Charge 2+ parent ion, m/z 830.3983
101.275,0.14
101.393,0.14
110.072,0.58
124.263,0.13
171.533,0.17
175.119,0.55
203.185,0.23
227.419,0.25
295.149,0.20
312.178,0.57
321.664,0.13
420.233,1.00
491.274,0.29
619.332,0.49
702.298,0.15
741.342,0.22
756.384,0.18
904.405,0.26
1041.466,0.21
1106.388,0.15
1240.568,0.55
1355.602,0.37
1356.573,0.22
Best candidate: [iTRAQ8plex]-DAQHYGGWEHR, probability 99%
Elemental formula: C66[13C]7H102N23[15N]O21 | Monoisotopic mass: 1658.7857 Da | Explained intensity: 71% | Backbone bonds with an ion: 7 of 10 | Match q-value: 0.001 | Precursor neutral mass: 1658.782 Da | Order not fixed by the main ion series: G6-E9
What each peak is: 175.12 y1 | 312.18 y2 | 741.34 y6 | 904.41 y7 | 1041.47 y8 | 1240.57 y10 | 420.23 b1 | 491.27 b2 | 619.33 b3 | 756.38 b4 | 295.15 y2-NH3 | 110.07 imm. H

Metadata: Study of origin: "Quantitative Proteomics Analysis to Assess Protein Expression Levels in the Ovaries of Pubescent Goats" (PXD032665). The sample under study is from Capra hircus. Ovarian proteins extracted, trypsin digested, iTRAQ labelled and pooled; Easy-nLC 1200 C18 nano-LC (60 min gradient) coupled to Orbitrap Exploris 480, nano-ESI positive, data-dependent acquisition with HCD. The sample: strain: Anhui white goat; material: ovary; itraq mix: prepubertal and pubertal ovaries. The peptides come from proteins digested with trypsin.